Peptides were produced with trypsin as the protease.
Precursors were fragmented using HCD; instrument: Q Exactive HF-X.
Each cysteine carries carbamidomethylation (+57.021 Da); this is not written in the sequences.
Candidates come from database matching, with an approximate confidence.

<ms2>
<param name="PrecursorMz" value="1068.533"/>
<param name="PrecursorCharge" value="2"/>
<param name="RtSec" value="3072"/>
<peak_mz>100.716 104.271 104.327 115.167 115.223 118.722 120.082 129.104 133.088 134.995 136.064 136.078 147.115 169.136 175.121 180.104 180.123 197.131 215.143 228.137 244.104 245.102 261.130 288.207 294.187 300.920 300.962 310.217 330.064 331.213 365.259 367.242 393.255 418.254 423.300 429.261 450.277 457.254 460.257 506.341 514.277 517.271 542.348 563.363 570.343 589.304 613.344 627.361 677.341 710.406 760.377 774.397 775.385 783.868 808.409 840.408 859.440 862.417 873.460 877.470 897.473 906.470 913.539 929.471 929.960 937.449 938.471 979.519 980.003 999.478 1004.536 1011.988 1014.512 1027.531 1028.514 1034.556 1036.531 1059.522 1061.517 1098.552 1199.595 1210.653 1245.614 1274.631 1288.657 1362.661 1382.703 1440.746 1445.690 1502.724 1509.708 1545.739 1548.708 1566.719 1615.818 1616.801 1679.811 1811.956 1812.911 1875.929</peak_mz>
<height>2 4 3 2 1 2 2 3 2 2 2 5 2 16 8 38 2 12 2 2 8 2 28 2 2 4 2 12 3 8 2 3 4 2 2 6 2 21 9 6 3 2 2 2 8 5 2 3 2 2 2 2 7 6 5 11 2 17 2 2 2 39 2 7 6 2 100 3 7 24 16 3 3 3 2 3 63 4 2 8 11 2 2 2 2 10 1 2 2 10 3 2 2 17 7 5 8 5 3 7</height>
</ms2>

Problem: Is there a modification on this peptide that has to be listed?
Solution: Yes (oxidation on M2 and oxidation on M7).

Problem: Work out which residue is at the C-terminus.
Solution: R (arginine).

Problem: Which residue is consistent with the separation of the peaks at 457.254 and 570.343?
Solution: The gap comes to 113.089. The residue that fits is leucine or isoleucine (L/I), residue mass 113.084.

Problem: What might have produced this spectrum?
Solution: LM[+15.9949]PVLGM[+15.9949]YTVHSWEEGVR
Chance of being right: 0.99

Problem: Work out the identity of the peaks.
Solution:
175.121: y1
331.213: y3
460.257: y4
589.304: y5
775.385: y6
862.417: y7
999.478: y8
1098.552: y9
1199.595: y10
1362.661: y11
1509.708: y12
1566.719: y13
783.868: y13^2+
1679.811: y14
840.408: y14^2+
1875.929: y16
938.471: y16^2+
1011.988: y17^2+
261.130: b2
457.254: b4
570.343: b5
627.361: b6
774.397: b7
1502.724: y13-CH4SO
1548.708: y13-H2O
1615.818: y14-CH4SO
808.409: y14-CH4SO^2+
906.470: y16-CH4SO^2+
929.471: y16-H2O^2+
929.960: y16-NH3^2+
197.131: b2-CH4SO
294.187: b3-CH4SO
393.255: b4-CH4SO
506.341: b5-CH4SO
563.363: b6-CH4SO
873.460: b8-CH4SO
1210.653: b11-CH4SO
429.261: a4
542.348: a5
1036.531: precursor-CH4SO^2+
1059.522: precursor-H2O^2+
310.217: PVL internal
367.242: PVLG internal
514.277: PVLGM[+15.9949] internal
677.341: PVLGM[+15.9949]Y internal
136.078: imm Y

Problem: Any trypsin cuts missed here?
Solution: No missed cleavages.

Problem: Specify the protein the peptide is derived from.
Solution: Acetaldehyde dehydrogenase (BTBSAS_20015, A0A1D2LUF8, Brochothrix thermosphacta), residues 340 to 357.